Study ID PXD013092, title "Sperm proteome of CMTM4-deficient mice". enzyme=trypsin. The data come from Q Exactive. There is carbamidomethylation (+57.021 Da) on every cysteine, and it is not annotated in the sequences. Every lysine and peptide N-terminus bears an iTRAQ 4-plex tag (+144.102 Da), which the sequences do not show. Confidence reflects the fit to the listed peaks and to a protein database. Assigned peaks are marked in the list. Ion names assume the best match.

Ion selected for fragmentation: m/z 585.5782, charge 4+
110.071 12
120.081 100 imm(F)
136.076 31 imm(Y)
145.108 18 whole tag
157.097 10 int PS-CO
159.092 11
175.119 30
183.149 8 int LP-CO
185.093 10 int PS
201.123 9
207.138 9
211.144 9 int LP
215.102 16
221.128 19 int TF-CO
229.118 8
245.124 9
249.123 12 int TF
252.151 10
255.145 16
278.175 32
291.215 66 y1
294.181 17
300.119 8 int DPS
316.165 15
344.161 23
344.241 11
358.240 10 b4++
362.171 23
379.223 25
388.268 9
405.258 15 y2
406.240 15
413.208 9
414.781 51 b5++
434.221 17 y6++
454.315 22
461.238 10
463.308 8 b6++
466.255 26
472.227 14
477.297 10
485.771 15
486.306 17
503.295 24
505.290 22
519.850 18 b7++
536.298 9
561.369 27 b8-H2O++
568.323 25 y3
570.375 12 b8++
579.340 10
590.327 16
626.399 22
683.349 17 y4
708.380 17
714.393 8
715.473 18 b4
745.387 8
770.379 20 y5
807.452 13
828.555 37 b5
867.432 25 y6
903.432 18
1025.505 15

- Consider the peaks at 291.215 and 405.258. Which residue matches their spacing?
  The gap is 114.043, which matches asparagine (N), residue mass 114.043.

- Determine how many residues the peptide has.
  Peptide length = 17 residues.

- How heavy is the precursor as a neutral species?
  The expression (m/z − 1.00728) × 4 evaluates to 2338.284 Da.

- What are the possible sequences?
  KQGLLPLTFADPSDYNK
Conf.: near certain

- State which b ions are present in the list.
  b4, b5, b6, b7 and b8.

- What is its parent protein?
  Aconitate hydratase, mitochondrial (Aco2, Q99KI0), residues 701 to 717.